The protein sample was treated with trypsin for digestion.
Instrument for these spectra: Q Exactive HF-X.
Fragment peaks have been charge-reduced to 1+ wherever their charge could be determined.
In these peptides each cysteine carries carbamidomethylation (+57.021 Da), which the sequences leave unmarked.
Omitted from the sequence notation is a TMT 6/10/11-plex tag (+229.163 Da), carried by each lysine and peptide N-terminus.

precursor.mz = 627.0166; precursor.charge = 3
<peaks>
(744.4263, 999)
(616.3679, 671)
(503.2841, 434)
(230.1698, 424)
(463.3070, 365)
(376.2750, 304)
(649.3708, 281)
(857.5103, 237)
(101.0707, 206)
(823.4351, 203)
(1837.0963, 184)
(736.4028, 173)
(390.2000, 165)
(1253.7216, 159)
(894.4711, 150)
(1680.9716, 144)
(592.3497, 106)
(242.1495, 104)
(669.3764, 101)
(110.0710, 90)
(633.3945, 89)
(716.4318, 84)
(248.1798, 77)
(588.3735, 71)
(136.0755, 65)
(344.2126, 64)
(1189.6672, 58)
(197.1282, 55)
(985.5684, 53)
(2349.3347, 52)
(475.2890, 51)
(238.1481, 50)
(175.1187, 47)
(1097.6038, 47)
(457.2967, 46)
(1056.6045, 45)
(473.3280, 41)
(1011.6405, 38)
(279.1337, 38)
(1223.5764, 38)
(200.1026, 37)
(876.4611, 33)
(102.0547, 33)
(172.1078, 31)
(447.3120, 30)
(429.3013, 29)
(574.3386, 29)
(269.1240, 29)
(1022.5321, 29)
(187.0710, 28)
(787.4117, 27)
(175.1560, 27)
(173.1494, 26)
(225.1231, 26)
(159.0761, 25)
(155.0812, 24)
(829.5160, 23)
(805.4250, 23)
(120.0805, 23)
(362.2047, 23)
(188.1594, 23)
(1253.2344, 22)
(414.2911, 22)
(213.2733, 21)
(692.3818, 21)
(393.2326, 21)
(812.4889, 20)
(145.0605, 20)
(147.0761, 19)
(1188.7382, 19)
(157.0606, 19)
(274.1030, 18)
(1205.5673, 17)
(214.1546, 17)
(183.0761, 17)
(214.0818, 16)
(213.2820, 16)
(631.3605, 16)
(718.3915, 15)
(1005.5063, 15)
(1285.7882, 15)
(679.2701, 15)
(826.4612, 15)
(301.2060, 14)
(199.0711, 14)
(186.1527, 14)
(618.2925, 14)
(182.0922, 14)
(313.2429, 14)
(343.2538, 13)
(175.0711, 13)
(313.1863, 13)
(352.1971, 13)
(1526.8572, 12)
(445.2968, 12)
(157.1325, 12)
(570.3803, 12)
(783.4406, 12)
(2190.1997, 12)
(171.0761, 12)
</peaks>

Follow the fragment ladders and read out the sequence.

For the precursor at m/z 627.0166 in charge state 3+, the neutral mass is 1878.028 Da.

From a start of water plus a proton (19.018), the y ions read from the C-terminal end:
y1 376.2750: +357.2572 = K(+229.16)
y2 463.3070: +87.0320 = S
y3 592.3497: +129.0427 = E
y4 649.3708: +57.0211 = G
y5 736.4028: +87.0320 = S
y6 823.4351: +87.0323 = S
y7 894.4711: +71.0360 = A
y8 1022.5321: +128.0610 = Q
How far from the last y ion to MH+? 856.50 = an unresolved gap

For the b series, read from the N-terminus and start from a proton (1.007):
b1 390.2000: +389.1927 = C(+57.02) with the terminal +229.16
b2 503.2841: +113.0841 = L/I
b3 616.3679: +113.0838 = L/I
b4 744.4263: +128.0584 = Q
b5 857.5103: +113.0840 = L/I
b6 985.5684: +128.0581 = Q
b7 1056.6045: +71.0361 = A

The matched peptide reads CLLQIQASSGESK and has a calculated mass of 1878.029 Da. Caveat: nothing in these steps tells L from I.

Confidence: 0.99
Interpreted peaks: immonium Q (101.0707); immonium E (102.0547); internal SG (145.0605); internal SS-CO (147.0761); internal SS-H2O (157.0606); internal AS (159.0761); internal QA-CO (172.1078); internal SS (175.0711); internal GE (187.0710); internal QA (200.1026); internal LQ-CO (214.1546); tag ion (230.1698); internal LQ (242.1495); internal SGE (274.1030); internal IQA (313.1863); a1 (362.2047); y1 (376.2750); b1 (390.2000); y2-H2O (445.2968); y2 (463.3070); a2 (475.2890); b2 (503.2841); y3-H2O (574.3386); a3 (588.3735); y3 (592.3497); b3 (616.3679); y4-H2O (631.3605); y4 (649.3708); a4 (716.4318); y5-H2O (718.3915); y5 (736.4028); b4 (744.4263); y6-H2O (805.4250); y6 (823.4351); a5 (829.5160); b5 (857.5103); y7-H2O (876.4611); y7 (894.4711); b6 (985.5684); y8-NH3 (1005.5063); y8 (1022.5321); b7 (1056.6045)